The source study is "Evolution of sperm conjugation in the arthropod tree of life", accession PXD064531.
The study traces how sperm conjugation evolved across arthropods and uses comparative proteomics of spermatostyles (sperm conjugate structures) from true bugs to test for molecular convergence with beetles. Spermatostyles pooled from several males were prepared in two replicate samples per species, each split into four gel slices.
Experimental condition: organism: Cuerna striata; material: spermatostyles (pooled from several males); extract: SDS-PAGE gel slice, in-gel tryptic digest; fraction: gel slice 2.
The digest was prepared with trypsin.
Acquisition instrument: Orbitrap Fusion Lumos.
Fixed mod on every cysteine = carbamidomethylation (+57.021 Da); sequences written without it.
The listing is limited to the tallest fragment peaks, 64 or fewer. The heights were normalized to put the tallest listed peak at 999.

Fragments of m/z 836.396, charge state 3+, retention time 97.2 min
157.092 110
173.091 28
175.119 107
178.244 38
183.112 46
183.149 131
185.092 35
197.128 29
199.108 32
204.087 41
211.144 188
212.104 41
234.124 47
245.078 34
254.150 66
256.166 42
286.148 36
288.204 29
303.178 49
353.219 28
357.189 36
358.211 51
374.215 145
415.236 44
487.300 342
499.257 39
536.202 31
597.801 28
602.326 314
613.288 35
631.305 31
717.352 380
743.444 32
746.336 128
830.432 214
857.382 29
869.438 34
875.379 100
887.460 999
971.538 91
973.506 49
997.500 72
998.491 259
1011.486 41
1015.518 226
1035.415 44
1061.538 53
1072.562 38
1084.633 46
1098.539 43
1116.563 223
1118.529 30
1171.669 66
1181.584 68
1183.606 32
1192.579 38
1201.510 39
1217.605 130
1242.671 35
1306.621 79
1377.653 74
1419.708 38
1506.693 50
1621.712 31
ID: GVVPLFGSEDECTTQGLDDLAQR (confident, 99%)
Mods: only the fixed ones
Chemical formula: C105H167N29O40S
Bond coverage: 16 of 22
Annotation: 175.119 is y1; 303.178 is y2; 374.215 is y3; 487.300 is y4; 602.326 is y5; 717.352 is y6; 830.432 is y7; 887.460 is y8; 1015.518 is y9; 1116.563 is y10; 1217.605 is y11; 1377.653 is y12; 1506.693 is y13; 1621.712 is y14; 256.166 is b3; 353.219 is b4; 286.148 is y2-NH3; 357.189 is y3-NH3; 997.500 is y9-H2O; 998.491 is y9-NH3; 499.257 is y9-H2O^2; 183.149 is int(PL-CO); 197.128 is int(VP); 211.144 is int(PL); 245.078 is int(ED); 358.211 is int(PLF); 415.236 is int(PLFG); 631.305 is int(PLFGSE)